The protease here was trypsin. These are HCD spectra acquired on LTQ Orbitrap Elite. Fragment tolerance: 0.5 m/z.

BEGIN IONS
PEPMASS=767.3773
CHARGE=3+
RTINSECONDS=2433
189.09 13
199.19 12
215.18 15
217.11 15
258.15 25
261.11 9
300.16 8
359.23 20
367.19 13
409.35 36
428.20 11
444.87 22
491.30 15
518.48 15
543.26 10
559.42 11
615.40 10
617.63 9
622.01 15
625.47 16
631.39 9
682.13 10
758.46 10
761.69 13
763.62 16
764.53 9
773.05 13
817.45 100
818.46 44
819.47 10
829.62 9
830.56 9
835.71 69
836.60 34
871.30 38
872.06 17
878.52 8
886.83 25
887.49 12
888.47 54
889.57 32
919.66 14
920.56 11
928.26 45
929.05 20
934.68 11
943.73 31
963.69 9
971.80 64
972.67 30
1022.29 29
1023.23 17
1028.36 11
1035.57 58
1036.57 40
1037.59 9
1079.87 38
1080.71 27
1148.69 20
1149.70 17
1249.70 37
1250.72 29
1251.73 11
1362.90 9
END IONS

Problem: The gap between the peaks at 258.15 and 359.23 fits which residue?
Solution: Taking the difference yields 101.08, in agreement with threonine (T), residue mass 101.05.

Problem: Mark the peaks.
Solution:
- y4, 491.30
- y7, 817.45
- y7++, 409.35
- y8, 888.47
- y8++, 444.87
- y9, 1035.57
- y9++, 518.48
- y10, 1148.69
- y11, 1249.70
- y11++, 625.47
- y12, 1362.90
- y12++, 682.13
- y13++, 763.62
- y15++, 835.71
- y16++, 871.30
- y17++, 928.26
- y18++, 971.80
- y19++, 1022.29
- y20++, 1079.87
- b3, 258.15
- b4, 359.23
- b7, 631.39
- b5-H2O, 428.20
- b6-NH3, 543.26
- precursor-H2O+++, 761.69
- y7 isotope, 818.46
- y8 isotope, 889.57
- y9 isotope, 1036.57
- y10 isotope, 1149.70
- y11 isotope, 1250.72

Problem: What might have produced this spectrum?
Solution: AADTSNAGSYITLFAPNDTKSR, 0.99

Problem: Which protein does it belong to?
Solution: Uncharacterized protein (Ccel_2529, B8I692, Ruminiclostridium cellulolyticum), residues 627 to 648.

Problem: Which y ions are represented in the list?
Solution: y4, y7, y8, y9, y10, y11, y12, y13, y15, y16, y17, y18, y19 and y20.